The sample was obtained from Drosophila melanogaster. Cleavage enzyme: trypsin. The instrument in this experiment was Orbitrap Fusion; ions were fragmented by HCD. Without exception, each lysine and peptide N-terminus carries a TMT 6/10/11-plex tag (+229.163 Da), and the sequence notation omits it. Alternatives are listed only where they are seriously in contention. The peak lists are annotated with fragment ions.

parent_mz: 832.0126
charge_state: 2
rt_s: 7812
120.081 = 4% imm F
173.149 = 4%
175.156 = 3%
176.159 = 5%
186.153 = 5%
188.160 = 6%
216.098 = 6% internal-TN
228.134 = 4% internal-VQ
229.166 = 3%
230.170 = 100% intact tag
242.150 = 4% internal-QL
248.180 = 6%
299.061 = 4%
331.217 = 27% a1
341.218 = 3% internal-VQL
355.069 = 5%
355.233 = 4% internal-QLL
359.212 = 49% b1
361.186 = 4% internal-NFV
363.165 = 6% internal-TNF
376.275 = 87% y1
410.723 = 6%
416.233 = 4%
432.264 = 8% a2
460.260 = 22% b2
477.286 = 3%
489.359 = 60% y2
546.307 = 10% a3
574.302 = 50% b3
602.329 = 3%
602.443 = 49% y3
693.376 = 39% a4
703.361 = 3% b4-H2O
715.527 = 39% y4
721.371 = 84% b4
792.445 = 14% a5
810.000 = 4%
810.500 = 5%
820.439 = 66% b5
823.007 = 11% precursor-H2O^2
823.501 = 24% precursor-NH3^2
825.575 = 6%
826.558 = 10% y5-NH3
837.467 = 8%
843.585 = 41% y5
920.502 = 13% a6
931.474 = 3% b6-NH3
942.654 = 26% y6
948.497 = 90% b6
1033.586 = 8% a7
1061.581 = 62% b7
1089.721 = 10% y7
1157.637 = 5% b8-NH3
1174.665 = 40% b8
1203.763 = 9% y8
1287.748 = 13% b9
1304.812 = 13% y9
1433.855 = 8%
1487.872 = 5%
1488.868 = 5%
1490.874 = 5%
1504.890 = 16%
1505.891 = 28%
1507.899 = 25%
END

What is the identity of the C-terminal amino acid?
The residue is lysine (K).

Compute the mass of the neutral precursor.
In daltons, 1662.011, from (m/z − 1.00728) × 2.

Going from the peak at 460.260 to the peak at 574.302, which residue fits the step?
Difference 114.042, in line with asparagine (N) (residue mass 114.043).

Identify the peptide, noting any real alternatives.
ETNFVQLLLK
Estimated probability: 99%

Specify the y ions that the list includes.
y1, y2, y3, y4, y5, y6, y7, y8 and y9.

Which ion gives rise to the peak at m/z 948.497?
m/z 948.497 corresponds to b6, i.e. the first 6 residues (ETNFVQ), charge 1+.

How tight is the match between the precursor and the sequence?
The computed m/z is 832.0134; the error is therefore -0.9 ppm.

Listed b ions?
b1, b2, b3, b4, b5, b6, b7, b8 and b9.